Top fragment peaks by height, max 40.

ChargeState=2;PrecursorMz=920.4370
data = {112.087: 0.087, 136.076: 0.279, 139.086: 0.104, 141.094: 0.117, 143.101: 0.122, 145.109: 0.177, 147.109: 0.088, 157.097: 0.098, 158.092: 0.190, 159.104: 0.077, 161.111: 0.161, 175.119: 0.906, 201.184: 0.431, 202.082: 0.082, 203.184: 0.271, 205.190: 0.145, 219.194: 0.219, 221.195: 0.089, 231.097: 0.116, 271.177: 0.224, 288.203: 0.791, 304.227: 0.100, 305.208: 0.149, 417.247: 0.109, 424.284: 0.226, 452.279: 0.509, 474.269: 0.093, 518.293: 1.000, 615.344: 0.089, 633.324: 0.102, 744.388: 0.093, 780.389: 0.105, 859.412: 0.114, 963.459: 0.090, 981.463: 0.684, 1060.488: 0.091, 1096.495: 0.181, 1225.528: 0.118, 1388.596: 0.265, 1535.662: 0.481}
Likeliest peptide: [iTRAQ8plex]-FYEDSNFDTELR
Estimated confidence: 99%
Close rivals: nothing close
Calculated monoisotopic mass: 1838.8630 Da
Error: -1.9 ppm
Intensity explained: 69%
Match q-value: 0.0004
Protein: NADP-dependent oxidoreductase domain-containing protein (PHATRDRAFT_42736, B7FPC8)
Observed mass: 1838.859 Da
Fragment annotation: 112.087 -> immonium R-NH3, 136.076 -> immonium Y, 158.092 -> y1-NH3, 175.119 -> y1, 202.082 -> internal SN, 231.097 -> internal TE, 271.177 -> y2-NH3, 288.203 -> y2, 417.247 -> y3, 424.284 -> a1, 452.279 -> b1, 518.293 -> y4, 615.344 -> b2, 633.324 -> y5, 744.388 -> b3, 780.389 -> y6, 859.412 -> b4, 963.459 -> y8-H2O, 981.463 -> y8, 1060.488 -> b6, 1096.495 -> y9, 1225.528 -> y10, 1388.596 -> y11

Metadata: The sample material stems from Phaeodactylum tricornutum. Conditions of this sample: material: cells. The sample was digested using trypsin. Acquisition instrument: LTQ Orbitrap Velos.